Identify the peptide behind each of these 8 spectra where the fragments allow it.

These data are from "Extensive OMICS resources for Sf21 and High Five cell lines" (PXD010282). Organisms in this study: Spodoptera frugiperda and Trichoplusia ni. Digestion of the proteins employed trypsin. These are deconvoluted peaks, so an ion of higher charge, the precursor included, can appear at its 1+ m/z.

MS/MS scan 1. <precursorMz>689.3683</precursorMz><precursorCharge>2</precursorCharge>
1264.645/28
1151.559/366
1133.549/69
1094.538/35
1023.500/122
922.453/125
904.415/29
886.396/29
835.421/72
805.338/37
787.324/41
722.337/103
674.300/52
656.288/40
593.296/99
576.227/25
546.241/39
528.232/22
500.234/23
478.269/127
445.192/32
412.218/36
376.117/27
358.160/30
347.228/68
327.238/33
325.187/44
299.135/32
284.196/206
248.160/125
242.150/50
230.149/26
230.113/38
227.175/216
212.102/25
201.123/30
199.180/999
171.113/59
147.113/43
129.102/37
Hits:
1. IIGATSLEDMVTK (confident, 99%)
Source protein: 6-phosphogluconate dehydrogenase, decarboxylating (LOC118264560, A0A9R0CXX4)
Taxon: Spodoptera frugiperda
Measured neutral mass: 1376.722 Da
Residues whose order the peaks leave open: none
Identified fragments: 129.10 -> y1-H2O, 147.11 -> y1, 171.11 -> int(IG), 199.18 -> a2, 201.12 -> int(SL), 212.10 -> int(GAT-H2O), 227.18 -> b2, 230.11 -> int(GAT), 230.15 -> y2-H2O, 242.15 -> int(IGA), 248.16 -> y2, 284.20 -> b3, 347.23 -> y3, 358.16 -> int(LED), 376.12 -> int(EDM), 445.19 -> int(SLED), 478.27 -> y4, 593.30 -> y5, 722.34 -> y6, 835.42 -> y7, 922.45 -> y8, 1023.50 -> y9, 1094.54 -> y10, 1133.55 -> y11-H2O, 1151.56 -> y11, 1264.65 -> y12

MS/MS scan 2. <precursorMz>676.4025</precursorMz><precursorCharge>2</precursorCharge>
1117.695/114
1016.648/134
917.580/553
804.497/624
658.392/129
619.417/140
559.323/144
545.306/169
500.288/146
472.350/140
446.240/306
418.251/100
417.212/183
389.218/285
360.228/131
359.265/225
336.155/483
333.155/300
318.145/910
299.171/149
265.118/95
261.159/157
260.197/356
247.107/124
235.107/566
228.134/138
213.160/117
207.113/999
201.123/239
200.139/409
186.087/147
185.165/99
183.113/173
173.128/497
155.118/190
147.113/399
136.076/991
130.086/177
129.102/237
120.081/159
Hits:
1. AYTVLGQFLVLK (confident, 99%)
Measured neutral mass: 1350.790 Da
Residues whose order the peaks leave open: A1-Y2, G6-Q7
Identified fragments: 120.08 -> imm. F, 129.10 -> y1-H2O, 130.09 -> y1-NH3, 136.08 -> imm. Y, 147.11 -> y1, 173.13 -> int(TV-CO), 183.11 -> int(TV-H2O), 185.17 -> int(VL-CO), 186.09 -> int(GQ), 201.12 -> int(TV), 207.11 -> a2, 213.16 -> int(VL), 235.11 -> b2, 247.11 -> int(YT-H2O), 260.20 -> y2, 261.16 -> int(FL), 265.12 -> int(YT), 299.17 -> int(LGQ), 318.15 -> b3-H2O, 333.16 -> int(GQF), 336.16 -> b3, 359.27 -> y3, 360.23 -> int(FLV), 389.22 -> int(QFL), 417.21 -> b4-H2O, 446.24 -> int(LGQF), 472.35 -> y4, 619.42 -> y5, 804.50 -> y7, 917.58 -> y8, 1016.65 -> y9, 1117.70 -> y10

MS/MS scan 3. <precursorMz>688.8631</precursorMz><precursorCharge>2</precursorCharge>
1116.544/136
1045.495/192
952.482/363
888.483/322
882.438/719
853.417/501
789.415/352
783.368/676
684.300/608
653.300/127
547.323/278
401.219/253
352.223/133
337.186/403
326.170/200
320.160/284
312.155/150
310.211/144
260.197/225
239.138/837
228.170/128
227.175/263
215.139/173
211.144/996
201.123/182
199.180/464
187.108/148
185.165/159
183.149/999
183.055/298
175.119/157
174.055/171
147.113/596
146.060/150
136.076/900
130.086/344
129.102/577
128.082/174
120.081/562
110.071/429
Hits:
1. VDPLVSLMM[Oxidation]VEK (possible, 60%)
2. VDPLVSLM[Oxidation]MVEK (unlikely, 30%)
The fragments leave the site open.
Measured neutral mass: 1375.712 Da
Identified fragments for the first candidate: 129.10 -> y1-H2O, 130.09 -> y1-NH3, 147.11 -> y1, 187.11 -> a2, 312.16 -> b3, 653.30 -> y5, 789.42 -> y7-CH4SO, 853.42 -> y7, 888.48 -> y8-CH4SO, 952.48 -> y8

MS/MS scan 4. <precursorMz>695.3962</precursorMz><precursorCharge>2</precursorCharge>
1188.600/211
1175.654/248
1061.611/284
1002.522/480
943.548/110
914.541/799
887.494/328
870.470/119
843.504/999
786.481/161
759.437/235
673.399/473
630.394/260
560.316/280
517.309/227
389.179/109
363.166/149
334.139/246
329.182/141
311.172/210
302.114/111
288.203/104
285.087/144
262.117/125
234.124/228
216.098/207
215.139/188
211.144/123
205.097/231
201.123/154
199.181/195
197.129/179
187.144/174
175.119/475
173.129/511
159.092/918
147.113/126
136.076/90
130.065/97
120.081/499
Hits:
1. ITNFAGIISQGLR (confident, 99%)
Measured neutral mass: 1388.778 Da
Residues whose order the peaks leave open: I1-T2, S9-G11
Identified fragments: 120.08 -> imm. F, 173.13 -> int(IS-CO), 175.12 -> y1, 187.14 -> a2, 197.13 -> b2-H2O, 201.12 -> int(IS), 215.14 -> b2, 216.10 -> int(TN), 234.12 -> int(NF-CO), 262.12 -> int(NF), 288.20 -> y2, 311.17 -> b3-H2O, 329.18 -> b3, 363.17 -> int(TNF), 560.32 -> y5, 673.40 -> y6, 786.48 -> y7, 843.50 -> y8, 914.54 -> y9, 1061.61 -> y10, 1175.65 -> y11

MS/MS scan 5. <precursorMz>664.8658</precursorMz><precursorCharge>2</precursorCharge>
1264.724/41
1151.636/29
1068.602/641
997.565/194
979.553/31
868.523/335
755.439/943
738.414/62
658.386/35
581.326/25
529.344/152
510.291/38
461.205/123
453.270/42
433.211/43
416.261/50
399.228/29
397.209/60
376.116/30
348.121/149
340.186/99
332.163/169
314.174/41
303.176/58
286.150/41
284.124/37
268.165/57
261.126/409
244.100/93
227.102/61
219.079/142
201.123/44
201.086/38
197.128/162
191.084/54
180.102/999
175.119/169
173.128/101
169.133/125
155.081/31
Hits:
1. LM[Oxidation]AELPELLQR (confident, 99%)
Measured neutral mass: 1327.717 Da
Residues whose order the peaks leave open: L1-M2
Identified fragments: 175.12 -> y1, 191.08 -> int(M[Oxidation]A-CO), 197.13 -> b2-CH4SO, 201.09 -> int(AE), 219.08 -> int(M[Oxidation]A), 227.10 -> int(PE), 261.13 -> b2, 268.17 -> b3-CH4SO, 286.15 -> y2-NH3, 303.18 -> y2, 332.16 -> b3, 340.19 -> int(ELP), 348.12 -> int(M[Oxidation]AE), 397.21 -> b4-CH4SO, 416.26 -> y3, 433.21 -> a4, 453.27 -> int(LPEL), 461.21 -> b4, 510.29 -> b5-CH4SO, 529.34 -> y4, 581.33 -> int(PELLQ), 658.39 -> y5, 738.41 -> y6-NH3, 755.44 -> y6, 868.52 -> y7, 979.55 -> y8-H2O, 997.57 -> y8, 1068.60 -> y9, 1151.64 -> y10-CH4SO

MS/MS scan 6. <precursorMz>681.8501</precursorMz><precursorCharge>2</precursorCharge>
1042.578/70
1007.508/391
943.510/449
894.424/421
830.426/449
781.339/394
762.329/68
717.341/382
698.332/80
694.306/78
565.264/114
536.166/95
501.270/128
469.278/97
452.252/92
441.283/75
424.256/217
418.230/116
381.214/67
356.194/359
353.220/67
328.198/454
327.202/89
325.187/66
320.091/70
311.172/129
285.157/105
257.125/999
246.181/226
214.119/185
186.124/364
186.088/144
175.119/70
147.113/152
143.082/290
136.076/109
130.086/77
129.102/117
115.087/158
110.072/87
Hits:
1. AANVLLSEM[Oxidation]GDVK (confident, 99%)
Measured neutral mass: 1361.686 Da
Residues whose order the peaks leave open: G10-D11
Identified fragments: 115.09 -> a2, 129.10 -> y1-H2O, 130.09 -> y1-NH3, 143.08 -> b2, 147.11 -> y1, 186.09 -> int(AN), 186.12 -> int(NV-CO), 214.12 -> int(NV), 246.18 -> y2, 257.13 -> b3, 285.16 -> int(ANV), 320.09 -> int(M[Oxidation]GD), 327.20 -> int(NVL), 328.20 -> a4, 356.19 -> b4, 418.23 -> y4, 441.28 -> a5, 452.25 -> b5-NH3, 469.28 -> b5, 501.27 -> y5-CH4SO, 565.26 -> y5, 694.31 -> y6, 717.34 -> y7-CH4SO, 781.34 -> y7, 830.43 -> y8-CH4SO, 894.42 -> y8, 943.51 -> y9-CH4SO, 1007.51 -> y9, 1042.58 -> y10-CH4SO

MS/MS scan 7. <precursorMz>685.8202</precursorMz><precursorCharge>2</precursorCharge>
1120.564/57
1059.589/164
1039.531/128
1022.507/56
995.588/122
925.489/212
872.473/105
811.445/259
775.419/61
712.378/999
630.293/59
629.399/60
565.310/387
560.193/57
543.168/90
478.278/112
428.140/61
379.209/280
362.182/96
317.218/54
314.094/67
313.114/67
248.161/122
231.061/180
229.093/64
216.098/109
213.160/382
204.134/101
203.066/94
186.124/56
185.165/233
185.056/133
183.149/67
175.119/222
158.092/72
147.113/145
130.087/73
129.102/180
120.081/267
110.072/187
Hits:
1. DDTNNVFSVGFR (confident, 99%)
Measured neutral mass: 1369.626 Da
Residues whose order the peaks leave open: G10-F11
Identified fragments: 120.08 -> imm. F, 158.09 -> y1-NH3, 175.12 -> y1, 203.07 -> a2, 216.10 -> int(TN), 229.09 -> int(NN), 231.06 -> b2, 362.18 -> y3-NH3, 379.21 -> y3, 428.14 -> b4-H2O, 478.28 -> y4, 543.17 -> b5-NH3, 560.19 -> b5, 565.31 -> y5, 712.38 -> y6, 811.45 -> y7, 925.49 -> y8, 1022.51 -> y9-NH3, 1039.53 -> y9

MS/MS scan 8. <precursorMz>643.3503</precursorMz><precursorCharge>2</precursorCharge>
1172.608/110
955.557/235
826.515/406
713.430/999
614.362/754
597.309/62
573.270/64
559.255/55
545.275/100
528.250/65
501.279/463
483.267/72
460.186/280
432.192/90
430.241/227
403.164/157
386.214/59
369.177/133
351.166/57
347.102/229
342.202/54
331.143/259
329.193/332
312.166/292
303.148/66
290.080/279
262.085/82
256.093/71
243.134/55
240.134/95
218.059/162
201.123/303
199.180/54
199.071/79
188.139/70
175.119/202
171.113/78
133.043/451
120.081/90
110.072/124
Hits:
1. LGC[Carbamidomethyl]EIVIATPGR (confident, 99%)
Measured neutral mass: 1284.686 Da
Residues whose order the peaks leave open: P10-G11
Identified fragments: 133.04 -> imm. C(cam), 171.11 -> b2, 175.12 -> y1, 218.06 -> int(GC[Carbamidomethyl]), 243.13 -> int(EI), 262.09 -> int(C[Carbamidomethyl]E-CO), 290.08 -> int(C[Carbamidomethyl]E), 303.15 -> a3, 312.17 -> y3-NH3, 329.19 -> y3, 331.14 -> b3, 342.20 -> int(EIV), 347.10 -> int(GC[Carbamidomethyl]E), 403.16 -> int(C[Carbamidomethyl]EI), 430.24 -> y4, 432.19 -> a4, 460.19 -> b4, 483.27 -> y5-H2O, 501.28 -> y5, 545.28 -> a5, 573.27 -> b5, 614.36 -> y6, 713.43 -> y7, 826.52 -> y8, 955.56 -> y9, 1172.61 -> y11